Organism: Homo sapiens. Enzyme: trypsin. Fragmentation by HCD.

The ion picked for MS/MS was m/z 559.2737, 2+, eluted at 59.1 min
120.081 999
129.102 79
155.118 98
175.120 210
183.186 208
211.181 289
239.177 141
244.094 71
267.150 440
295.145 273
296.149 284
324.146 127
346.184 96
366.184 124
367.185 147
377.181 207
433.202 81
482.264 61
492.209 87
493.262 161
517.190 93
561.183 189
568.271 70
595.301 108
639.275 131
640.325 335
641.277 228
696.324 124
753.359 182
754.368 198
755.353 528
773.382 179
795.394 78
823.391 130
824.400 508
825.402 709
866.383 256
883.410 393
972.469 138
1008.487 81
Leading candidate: FFALFDSDR, almost certain
Chemical formula: C53H72N12O15; Calculated monoisotopic mass: 1116.5240 Da; Matched intensity: 29%; Bonds covered: 6 of 8; From protein: NADPH oxidase 5 (NOX5, Q96PH1)
Peak labels:
mz,ion
175.120,y1
377.181,y3
492.209,y4
639.275,y5
823.391,y7
295.145,b2
366.184,b3
267.150,a2
120.081,imm F